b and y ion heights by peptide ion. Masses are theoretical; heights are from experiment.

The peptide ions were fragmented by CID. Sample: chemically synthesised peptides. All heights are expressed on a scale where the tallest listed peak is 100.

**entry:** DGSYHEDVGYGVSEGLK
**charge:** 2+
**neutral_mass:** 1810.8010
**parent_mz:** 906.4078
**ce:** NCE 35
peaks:
260.088 = 1 = b3 / 260.197 = 1 = y2 / 317.218 = 14 = y3 / 423.151 = 2 = b4 / 446.261 = 7 = y4 / 452.178 = 3 = b8++ / 455.237 = 2 = y9++ / 533.293 = 31 = y5 /
560.210 = 17 = b5 / 562.220 = 2 = b10++ / 562.285 = 2 = y11++ / 590.731 = 5 = b11++ / 632.361 = 8 = y6 / 640.265 = 4 = b12++ / 689.253 = 50 = b6 / 689.383 = 50 = y7 /
695.336 = 24 = y13++ / 748.302 = 12 = b14++ / 776.813 = 28 = b15++ / 776.868 = 28 = y14++ / 804.279 = 37 = b7 / 820.384 = 10 = y15++ / 848.894 = 100 = y16++ / 852.446 = 31 = y8 /
909.468 = 11 = y9 / 960.369 = 11 = b9 / 1008.536 = 35 = y10 / 1123.433 = 60 = b10 / 1123.563 = 60 = y11 / 1180.454 = 10 = b11 / 1252.606 = 48 = y12 / 1279.523 = 17 = b12 /
1366.555 = 5 = b13 / 1389.664 = 19 = y13 / 1495.597 = 10 = b14 / 1552.619 = 4 = b15 / 1552.728 = 4 = y14 / 1639.760 = 1 = y15 / 1665.703 = 10 = b16 / 1696.781 = 1 = y16

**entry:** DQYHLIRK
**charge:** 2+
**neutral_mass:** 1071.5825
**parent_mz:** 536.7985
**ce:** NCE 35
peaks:
244.093 = 33 = b2 / 265.195 = 1 = y4++ / 272.611 = 1 = b4++ / 303.214 = 20 = y2 / 329.153 = 1 = b5++ / 333.724 = 14 = y5++ / 407.156 = 13 = b3 / 415.256 = 46 = y6++ /
416.298 = 35 = y3 / 479.285 = 100 = y7++ / 529.382 = 56 = y4 / 544.215 = 13 = b4 / 657.299 = 25 = b5 / 666.441 = 75 = y5 / 770.383 = 18 = b6 / 829.504 = 44 = y6 /
926.484 = 10 = b7 / 957.563 = 1 = y7

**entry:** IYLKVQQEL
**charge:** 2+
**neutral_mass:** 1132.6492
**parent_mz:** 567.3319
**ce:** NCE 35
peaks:
261.145 = 5 = y2 / 277.155 = 46 = b2 / 309.205 = 1 = b5++ / 373.234 = 1 = b6++ / 389.203 = 17 = y3 / 390.239 = 18 = b3 / 429.258 = 2 = y7++ / 437.263 = 4 = b7++ /
501.785 = 100 = b8++ / 510.790 = 8 = y8++ / 517.262 = 8 = y4 / 518.334 = 12 = b4 / 616.330 = 13 = y5 / 617.402 = 16 = b5 / 744.425 = 27 = y6 / 745.461 = 37 = b6 /
857.509 = 93 = y7 / 873.519 = 28 = b7 / 1002.562 = 11 = b8 / 1020.572 = 6 = y8

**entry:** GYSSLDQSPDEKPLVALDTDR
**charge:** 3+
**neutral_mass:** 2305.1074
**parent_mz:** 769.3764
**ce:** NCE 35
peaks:
221.092 = 2 = b2 / 290.146 = 3 = y2 / 308.124 = 5 = b3 / 310.156 = 2 = y5++ / 391.194 = 10 = y3 / 395.156 = 3 = b4 / 395.209 = 3 = y7++ / 500.277 = 28 = y9++ /
506.221 = 24 = y4 / 508.240 = 12 = b5 / 564.325 = 17 = y10++ / 619.305 = 40 = y5 / 623.267 = 9 = b6 / 628.846 = 29 = y11++ / 654.291 = 6 = b12++ / 686.359 = 9 = y12++ /
690.342 = 100 = y6 / 702.818 = 14 = b13++ / 734.886 = 60 = y13++ / 751.326 = 61 = b7 / 789.410 = 28 = y7 / 838.358 = 16 = b8 / 844.412 = 14 = b16++ / 900.954 = 46 = b17++ /
902.494 = 14 = y8 / 935.411 = 2 = b9 / 956.487 = 46 = y17++ / 999.547 = 77 = y9 / 1000.003 = 77 = y18++ / 1008.992 = 6 = b19++ / 1050.438 = 15 = b10 / 1125.050 = 1 = y20++ /
1127.642 = 2 = y10 / 1179.480 = 12 = b11 / 1256.684 = 3 = y11 / 1307.575 = 11 = b12 / 1371.711 = 1 = y12 / 1404.628 = 1 = b13 / 1468.764 = 1 = y13 / 1517.712 = 1 = b14 /
1616.780 = 1 = b15 / 1911.966 = 1 = y17

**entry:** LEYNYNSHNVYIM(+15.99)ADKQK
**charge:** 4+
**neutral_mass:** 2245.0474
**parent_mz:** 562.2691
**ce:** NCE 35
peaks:
173.436 = 1 = y4+++ / 197.115 = 8 = y5+++ / 202.137 = 4 = y3++ / 243.134 = 100 = b2 / 246.127 = 1 = y6+++ / 259.650 = 1 = y4++ / 275.171 = 5 = y2 / 295.169 = 2 = y5++ /
338.176 = 1 = y8+++ / 368.687 = 4 = y6++ / 403.266 = 16 = y3 / 406.197 = 6 = b3 / 409.213 = 2 = y10+++ / 425.229 = 5 = y7++ / 454.899 = 5 = y11+++ / 483.910 = 11 = y12+++ /
511.222 = 8 = b8++ / 518.293 = 14 = y4 / 520.240 = 11 = b4 / 521.924 = 22 = y13+++ / 556.294 = 14 = y9++ / 576.279 = 1 = y14+++ / 589.330 = 13 = y5 / 613.316 = 12 = y10++ /
617.778 = 15 = b10++ / 681.845 = 16 = y11++ / 683.304 = 9 = b5 / 699.310 = 17 = b11++ / 725.361 = 22 = y12++ / 736.366 = 59 = y6 / 782.383 = 40 = y13++ / 797.346 = 3 = b6 /
829.369 = 3 = b13++ / 849.450 = 7 = y7 / 863.914 = 78 = y14++ / 864.888 = 23 = b14++ / 884.378 = 2 = b7 / 922.401 = 12 = b15++ / 986.449 = 1 = b16++ / 1012.513 = 3 = y8 /
1021.437 = 1 = b8 / 1066.989 = 1 = y17++ / 1111.582 = 1 = y9 / 1234.549 = 1 = b10 / 1362.683 = 1 = y11 / 1397.612 = 1 = b11 / 1449.715 = 1 = y12